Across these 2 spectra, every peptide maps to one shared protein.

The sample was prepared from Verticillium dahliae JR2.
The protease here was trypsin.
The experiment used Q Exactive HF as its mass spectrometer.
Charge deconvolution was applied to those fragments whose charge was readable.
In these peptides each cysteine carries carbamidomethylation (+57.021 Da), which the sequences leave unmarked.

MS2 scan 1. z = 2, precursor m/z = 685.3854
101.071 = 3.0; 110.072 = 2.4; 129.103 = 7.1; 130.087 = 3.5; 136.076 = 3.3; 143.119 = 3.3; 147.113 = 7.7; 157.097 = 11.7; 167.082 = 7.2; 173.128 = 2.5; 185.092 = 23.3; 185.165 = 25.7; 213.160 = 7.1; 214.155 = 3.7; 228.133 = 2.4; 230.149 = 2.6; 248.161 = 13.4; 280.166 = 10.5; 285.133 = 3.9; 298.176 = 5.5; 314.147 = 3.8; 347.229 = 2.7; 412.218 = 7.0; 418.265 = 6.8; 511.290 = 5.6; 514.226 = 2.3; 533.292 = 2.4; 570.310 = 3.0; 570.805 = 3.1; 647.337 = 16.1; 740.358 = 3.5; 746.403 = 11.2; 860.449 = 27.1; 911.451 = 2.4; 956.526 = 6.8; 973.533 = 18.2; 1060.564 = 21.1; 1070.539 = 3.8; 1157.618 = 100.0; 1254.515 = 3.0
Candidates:
- LVPSINVNDAVTK (confidence 0.99)
Assigned peaks:
1157.618 → y11
860.449 → y8
185.165 → a2
185.092 → PS internal
1060.564 → y10
973.533 → y9
647.337 → y6
248.161 → y2
157.097 → PS-CO internal
746.403 → y7
280.166 → PSI-H2O internal
147.113 → y1
167.082 → PS-H2O internal
129.103 → y1-H2O
213.160 → b2
412.218 → PSIN internal
418.265 → y4
511.290 → PSINV internal
298.176 → PSI internal
130.087 → y1-NH3
570.310 → y11-H2O^2+
347.229 → y3
230.149 → y2-H2O
228.133 → IN internal
533.292 → y5

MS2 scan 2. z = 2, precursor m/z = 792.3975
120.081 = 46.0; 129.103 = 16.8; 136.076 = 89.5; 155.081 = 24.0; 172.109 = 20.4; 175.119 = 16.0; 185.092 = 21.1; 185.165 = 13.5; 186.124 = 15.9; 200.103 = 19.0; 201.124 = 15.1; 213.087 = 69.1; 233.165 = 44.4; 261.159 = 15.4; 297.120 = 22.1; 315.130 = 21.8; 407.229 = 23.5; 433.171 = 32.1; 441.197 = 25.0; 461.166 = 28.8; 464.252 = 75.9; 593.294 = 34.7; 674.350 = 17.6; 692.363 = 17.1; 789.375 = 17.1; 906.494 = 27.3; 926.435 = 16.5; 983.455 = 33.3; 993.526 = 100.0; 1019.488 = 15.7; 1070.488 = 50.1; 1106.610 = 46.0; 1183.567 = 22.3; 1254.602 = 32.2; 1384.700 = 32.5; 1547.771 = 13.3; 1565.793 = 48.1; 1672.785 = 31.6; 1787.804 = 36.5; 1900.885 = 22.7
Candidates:
- QADYLSLTVEGPYK (confidence 0.99)
Assigned peaks:
993.526 → y9
136.076 → imm Y
464.252 → y4
1106.610 → y10
593.294 → y5
1384.700 → y12
461.166 → b4-NH3
906.494 → y8
155.081 → GP internal
407.229 → y3
297.120 → b3-H2O
315.130 → b3
172.109 → a2
200.103 → b2
674.350 → y6-H2O
692.363 → y6
129.103 → y1-H2O
201.124 → LS internal

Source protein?
Adenosylhomocysteinase (BJF96_g5168, A0A2J8F7L7).

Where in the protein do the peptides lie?
LVPSINVNDAVTK (177-189), QADYLSLTVEGPYK (430-443).

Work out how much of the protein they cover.
The sequence coverage is 27 of 449 residues, equal to 6%.